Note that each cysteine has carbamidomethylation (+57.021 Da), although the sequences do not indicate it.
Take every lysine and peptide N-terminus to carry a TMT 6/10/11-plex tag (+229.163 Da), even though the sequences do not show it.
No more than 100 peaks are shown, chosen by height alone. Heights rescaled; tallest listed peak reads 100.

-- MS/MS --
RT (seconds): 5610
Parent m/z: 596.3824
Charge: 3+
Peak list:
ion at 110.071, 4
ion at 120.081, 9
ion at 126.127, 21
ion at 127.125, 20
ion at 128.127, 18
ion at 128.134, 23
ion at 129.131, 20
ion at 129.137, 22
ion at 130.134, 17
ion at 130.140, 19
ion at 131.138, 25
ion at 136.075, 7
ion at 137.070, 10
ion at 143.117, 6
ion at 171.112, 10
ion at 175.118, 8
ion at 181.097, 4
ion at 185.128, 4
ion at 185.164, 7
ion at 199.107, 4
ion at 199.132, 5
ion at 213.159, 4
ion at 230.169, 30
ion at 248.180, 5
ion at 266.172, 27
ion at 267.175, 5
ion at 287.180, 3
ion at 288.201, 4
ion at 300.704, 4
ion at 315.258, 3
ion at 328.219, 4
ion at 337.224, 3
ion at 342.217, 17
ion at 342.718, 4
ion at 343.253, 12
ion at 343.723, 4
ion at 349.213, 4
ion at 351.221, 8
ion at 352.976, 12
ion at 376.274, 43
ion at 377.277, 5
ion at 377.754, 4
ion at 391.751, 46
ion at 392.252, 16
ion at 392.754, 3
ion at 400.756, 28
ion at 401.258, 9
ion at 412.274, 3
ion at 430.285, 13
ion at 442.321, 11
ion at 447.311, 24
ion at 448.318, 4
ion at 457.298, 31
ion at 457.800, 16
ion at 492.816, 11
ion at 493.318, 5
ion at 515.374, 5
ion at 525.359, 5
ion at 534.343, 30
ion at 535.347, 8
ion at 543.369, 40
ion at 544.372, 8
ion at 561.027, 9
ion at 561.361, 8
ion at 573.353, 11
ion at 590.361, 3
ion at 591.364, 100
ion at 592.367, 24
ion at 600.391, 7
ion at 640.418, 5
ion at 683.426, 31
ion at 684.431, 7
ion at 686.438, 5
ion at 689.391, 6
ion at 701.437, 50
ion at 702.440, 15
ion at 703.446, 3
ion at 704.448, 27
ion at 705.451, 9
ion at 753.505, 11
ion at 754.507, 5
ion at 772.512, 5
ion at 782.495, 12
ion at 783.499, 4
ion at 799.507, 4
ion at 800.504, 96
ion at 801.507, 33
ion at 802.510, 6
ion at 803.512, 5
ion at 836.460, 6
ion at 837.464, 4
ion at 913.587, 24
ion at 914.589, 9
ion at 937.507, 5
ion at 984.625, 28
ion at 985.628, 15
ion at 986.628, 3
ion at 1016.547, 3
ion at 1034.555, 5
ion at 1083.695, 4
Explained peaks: y1 376.27; y2 447.31; y3 534.34; y4 591.36; y5 704.45; b1 343.25; b2 442.32; b3 543.37; b4 600.39; b5 701.44; b6 800.50; b7 913.59; b8 984.63; b9 1083.70; y2-NH3 430.29; y4-H2O 573.35; y4-H2O++ 287.18; y5-H2O 686.44; b3-H2O 525.36; b5-H2O 683.43; b6-H2O 782.50; a1 315.26; a3 515.37; a6 772.51; internal AV-CO 143.12; internal AV 171.11; internal LA 185.13; internal VL-CO 185.16; internal VL 213.16; intact tag 230.17; tag reporter 126.13; tag reporter 127.13; tag reporter 128.13; tag reporter 128.13; tag reporter 129.13; tag reporter 129.14; tag reporter 130.13; tag reporter 130.14; tag reporter 131.14; y1 isotope 377.28; y2 isotope 448.32; y3 isotope 535.35; b3 isotope 544.37; y4 isotope 592.37; b5-H2O isotope 684.43; b5 isotope 702.44; b5 2nd isotope 703.45; y5 isotope 705.45; b6-H2O isotope 783.50; b6 isotope 801.51; b6 2nd isotope 802.51; b6 3rd isotope 803.51; b7 isotope 914.59; b8 isotope 985.63; b8 2nd isotope 986.63
Call: LVTGTVLAVLGSAK
Conf.: 0.99
Mods: only the fixed ones
Mass error: -4.5 ppm
Cleavages seen: 13 of 13
Protein match: DNA polymerase delta subunit 2 (Pold2, O35654)

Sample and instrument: Derived from Mus musculus. The sample: material: CD4+ T cell blasts; extract: streptavidin affinity purification; mixed: p110δ-AviTag vs control pull-down, unstimulated vs TCR-stimulated. The peptides result from digestion with trypsin. Recorded with HCD fragmentation (instrument: Q Exactive Plus).